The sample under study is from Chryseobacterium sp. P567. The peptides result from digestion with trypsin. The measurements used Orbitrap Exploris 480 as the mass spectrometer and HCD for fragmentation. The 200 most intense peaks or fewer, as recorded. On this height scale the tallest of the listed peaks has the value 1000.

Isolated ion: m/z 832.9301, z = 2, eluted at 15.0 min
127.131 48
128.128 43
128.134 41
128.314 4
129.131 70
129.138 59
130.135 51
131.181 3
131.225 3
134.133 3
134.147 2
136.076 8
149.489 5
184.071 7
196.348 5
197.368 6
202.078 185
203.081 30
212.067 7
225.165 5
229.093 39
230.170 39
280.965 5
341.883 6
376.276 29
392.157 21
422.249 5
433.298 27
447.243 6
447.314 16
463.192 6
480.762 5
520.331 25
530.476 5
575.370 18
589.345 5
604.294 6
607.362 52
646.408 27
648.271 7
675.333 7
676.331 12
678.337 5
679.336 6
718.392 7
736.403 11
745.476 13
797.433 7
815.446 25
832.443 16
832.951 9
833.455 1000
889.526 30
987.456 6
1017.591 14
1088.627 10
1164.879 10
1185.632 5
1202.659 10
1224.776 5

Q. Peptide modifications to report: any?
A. Yes, it has a TMT 6/10/11-plex tag on K14.

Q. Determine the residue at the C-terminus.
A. Lysine (K)

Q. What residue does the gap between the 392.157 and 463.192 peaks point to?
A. Peak-to-peak difference 71.035; matches alanine (A), residue mass 71.037.

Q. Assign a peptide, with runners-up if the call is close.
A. {"NNYANAQGSVAQAK[TMT6plex]": "secure, 99%"}

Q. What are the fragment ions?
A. 129.131 reporter, 129.138 reporter, 130.135 reporter, 127.131 reporter, 128.128 reporter, 128.134 reporter, 229.093 b2, 230.170 whole tag, 889.526 y7, 376.276 y1, 646.408 y4, 392.157 b3, 575.370 y3, 447.314 y2, 1017.591 y8, 745.476 y5, 1088.627 y9, 1202.659 y10, 136.076 immonium Y, 212.067 b2-NH3, 648.271 b6, 463.192 b4, 1185.632 y10-NH3

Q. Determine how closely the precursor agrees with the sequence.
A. The theoretical m/z is 832.9313, which gives an error of -1.5 ppm.